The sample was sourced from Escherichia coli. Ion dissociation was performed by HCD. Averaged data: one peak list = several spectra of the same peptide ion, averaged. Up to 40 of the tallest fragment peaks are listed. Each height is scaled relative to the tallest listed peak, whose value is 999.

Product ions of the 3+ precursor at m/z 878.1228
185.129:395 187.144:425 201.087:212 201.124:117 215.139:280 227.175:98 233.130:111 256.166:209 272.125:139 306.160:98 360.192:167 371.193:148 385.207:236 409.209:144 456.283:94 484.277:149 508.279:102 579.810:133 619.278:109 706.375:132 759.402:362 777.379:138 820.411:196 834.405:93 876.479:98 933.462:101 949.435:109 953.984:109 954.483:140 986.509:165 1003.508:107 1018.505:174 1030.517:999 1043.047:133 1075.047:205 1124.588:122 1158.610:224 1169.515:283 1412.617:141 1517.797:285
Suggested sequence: LAAEVLEM(+15.99)IEPYVKPGVSTGELDR, 99%
Formula: C116H190N28O39S | Explained intensity: 66% | Order taken from the database: L1-A2, M8-E10, P11-V13, G16-V17, S18-R24
Identified fragments:
777.379: y7
933.462: y9
1030.517: y10
1158.610: y11
579.810: y11²⁺
1517.797: y14
759.402: y14²⁺
953.984: y17²⁺
1018.505: y18²⁺
1075.047: y19²⁺
1124.588: y20²⁺
185.129: b2
256.166: b3
385.207: b4
484.277: b5
986.509: y18-CH4SO²⁺
1043.047: y19-CH4SO²⁺
456.283: a5
201.087: int AE
272.125: int AAE
360.192: int PYV
371.193: int AAEV
954.483: y17²⁺+i